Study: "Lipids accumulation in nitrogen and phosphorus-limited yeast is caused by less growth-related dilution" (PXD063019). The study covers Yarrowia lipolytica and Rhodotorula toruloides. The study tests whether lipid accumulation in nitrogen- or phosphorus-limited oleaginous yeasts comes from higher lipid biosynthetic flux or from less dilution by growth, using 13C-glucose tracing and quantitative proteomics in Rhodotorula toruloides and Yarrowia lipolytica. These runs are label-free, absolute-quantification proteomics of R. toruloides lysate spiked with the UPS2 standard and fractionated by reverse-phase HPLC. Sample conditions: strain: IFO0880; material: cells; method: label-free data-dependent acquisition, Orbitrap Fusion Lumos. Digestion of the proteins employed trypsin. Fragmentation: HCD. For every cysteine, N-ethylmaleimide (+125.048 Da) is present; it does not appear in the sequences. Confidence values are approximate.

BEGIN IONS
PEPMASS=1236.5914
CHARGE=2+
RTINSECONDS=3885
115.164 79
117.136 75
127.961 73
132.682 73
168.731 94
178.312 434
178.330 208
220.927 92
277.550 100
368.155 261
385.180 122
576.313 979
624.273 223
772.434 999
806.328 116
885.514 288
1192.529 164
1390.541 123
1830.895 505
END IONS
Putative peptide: EQQQQPQQQDDAYLPVPQGFK (60%)
Observed mass: 2471.168 Da
Peaks accounted for:
576.313 y5
772.434 y7
885.514 y8
1830.895 y16
368.155 b3-H2O
624.273 b5-H2O
385.180 QQQ internal